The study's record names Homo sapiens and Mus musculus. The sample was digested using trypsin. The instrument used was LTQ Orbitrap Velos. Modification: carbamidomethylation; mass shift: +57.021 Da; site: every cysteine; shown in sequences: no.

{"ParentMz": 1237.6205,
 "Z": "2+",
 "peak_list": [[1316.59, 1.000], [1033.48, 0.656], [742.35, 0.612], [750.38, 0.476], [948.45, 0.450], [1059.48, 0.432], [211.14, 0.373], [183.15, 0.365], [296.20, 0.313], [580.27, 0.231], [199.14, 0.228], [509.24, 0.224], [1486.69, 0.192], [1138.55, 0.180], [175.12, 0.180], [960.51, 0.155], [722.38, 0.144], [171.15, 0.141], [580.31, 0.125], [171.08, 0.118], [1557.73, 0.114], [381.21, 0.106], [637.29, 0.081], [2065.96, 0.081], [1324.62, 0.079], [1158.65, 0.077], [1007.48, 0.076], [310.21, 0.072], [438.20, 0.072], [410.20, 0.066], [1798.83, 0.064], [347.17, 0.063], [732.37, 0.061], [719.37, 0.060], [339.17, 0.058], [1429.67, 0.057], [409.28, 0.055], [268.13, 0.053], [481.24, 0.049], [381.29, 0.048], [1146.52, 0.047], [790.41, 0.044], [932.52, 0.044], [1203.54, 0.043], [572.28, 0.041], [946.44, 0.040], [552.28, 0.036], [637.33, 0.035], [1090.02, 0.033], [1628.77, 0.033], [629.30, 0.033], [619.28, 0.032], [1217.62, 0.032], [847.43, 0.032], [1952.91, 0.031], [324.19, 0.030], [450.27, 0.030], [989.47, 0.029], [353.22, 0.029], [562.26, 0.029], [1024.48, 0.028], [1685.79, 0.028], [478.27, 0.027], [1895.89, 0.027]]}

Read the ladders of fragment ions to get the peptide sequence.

For precursor m/z 1237.6205 and charge 2+: neutral mass 2473.226 Da.

Starting from water plus a proton (19.018), the y series reads from the C-terminus:
y1 175.12: +156.10 = R
y3 347.17: +172.05 = a gap that fits D + G (order open)
y5 572.28: +225.11 = a gap that fits P + Q (order open)
y6 629.30: +57.02 = G
y7 742.35: +113.05 = P(+15.99)
y9 946.44: +204.09 = a gap that fits F + G (order open)
y10 1059.48: +113.04 = P(+15.99)
y11 1146.52: +87.04 = S
y12 1203.54: +57.02 = G
y13 1316.59: +113.05 = P(+15.99)
y14 1429.67: +113.08 = L/I
y15 1486.69: +57.02 = G
y16 1557.73: +71.04 = A
y17 1628.77: +71.04 = A
y18 1685.79: +57.02 = G
y19 1798.83: +113.04 = P(+15.99)
y20 1895.89: +97.06 = P
y21 1952.91: +57.02 = G
y22 2065.96: +113.05 = P(+15.99)
Gap between the last y ion and the whole peptide (MH+): 408.27 = an unresolved gap

In the b series, reading runs from the N-terminus and begins at a proton (1.007):
b2 199.14: +198.13 = a mass that would fit V + V
b3 296.20: +97.06 = P
b4 409.28: +113.08 = L/I
b? 1158.65: +749.37 = an unresolved gap

These singly charged ions give only part of the sequence: <198.13>PLP(ox)GPP(ox)GAAGLP(ox)GSP(ox)<204.09>P(ox)G<225.11><172.05>R. Mass does not tell L from I, so L stands for either.

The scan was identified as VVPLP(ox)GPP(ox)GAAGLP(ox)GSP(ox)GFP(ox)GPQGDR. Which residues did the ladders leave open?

- VV: calculated 198.137, observed 198.13
- GF: calculated 204.090, observed 204.09
- PQ: calculated 225.111, observed 225.11
- GD: calculated 172.048, observed 172.05
Calculated mass 2473.224 Da; observed 2473.226 Da.

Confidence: probable
Peak assignments:
171.08 int P(ox)G
171.15 a2
175.12 y1
183.15 int PL-CO
199.14 b2
211.14 int PL
268.13 int P(ox)GP
296.20 b3
310.21 int VPL
324.19 int PLP(ox)
339.17 int PP(ox)GA
347.17 y3
381.21 int PLP(ox)G
381.29 a4
409.28 b4
410.20 int PP(ox)GAA
438.20 int P(ox)GPP(ox)G
478.27 int PLP(ox)GP
509.24 int P(ox)GPP(ox)GA
572.28 y5
629.30 y6
742.35 y7
946.44 y9
948.45 y20²⁺
1024.48 y22-H2O²⁺
1033.48 y22²⁺
1059.48 y10
1090.02 y23²⁺
1138.55 y24²⁺
1146.52 y11
1158.65 b13
1203.54 y12
1316.59 y13
1429.67 y14
1486.69 y15
1557.73 y16
1628.77 y17
1685.79 y18
1798.83 y19
1895.89 y20
1952.91 y21
2065.96 y22